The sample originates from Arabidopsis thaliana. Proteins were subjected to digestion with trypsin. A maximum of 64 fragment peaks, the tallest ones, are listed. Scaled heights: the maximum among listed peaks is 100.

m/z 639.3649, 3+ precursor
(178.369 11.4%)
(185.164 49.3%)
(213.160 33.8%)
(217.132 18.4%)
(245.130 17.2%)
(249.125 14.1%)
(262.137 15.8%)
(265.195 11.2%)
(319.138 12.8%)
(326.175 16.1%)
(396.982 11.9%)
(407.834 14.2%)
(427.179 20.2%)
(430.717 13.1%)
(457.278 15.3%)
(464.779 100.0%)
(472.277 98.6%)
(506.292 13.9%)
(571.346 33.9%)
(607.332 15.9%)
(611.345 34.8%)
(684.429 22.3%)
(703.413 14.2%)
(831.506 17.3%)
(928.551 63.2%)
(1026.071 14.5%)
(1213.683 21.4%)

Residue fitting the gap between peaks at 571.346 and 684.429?
Measured gap 113.083 versus residue mass 113.084: a match to leucine or isoleucine (L/I).

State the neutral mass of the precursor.
That works out to 1915.073 Da: (m/z − 1.00728) × 3.

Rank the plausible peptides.
LVLTFEPSTPFLVPLDK (99%)

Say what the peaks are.
- y8^2, 464.78
- y4, 472.28
- y8, 928.55
- a2, 185.16
- y5, 571.35
- b2, 213.16
- y6, 684.43
- y11, 1213.68
- int(PF-CO), 217.13
- int(PF), 245.13
- y2, 262.14
- int(PFLV), 457.28
- int(TF), 249.13

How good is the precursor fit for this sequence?
Error in ppm: +1.2 (calculated m/z 639.3642).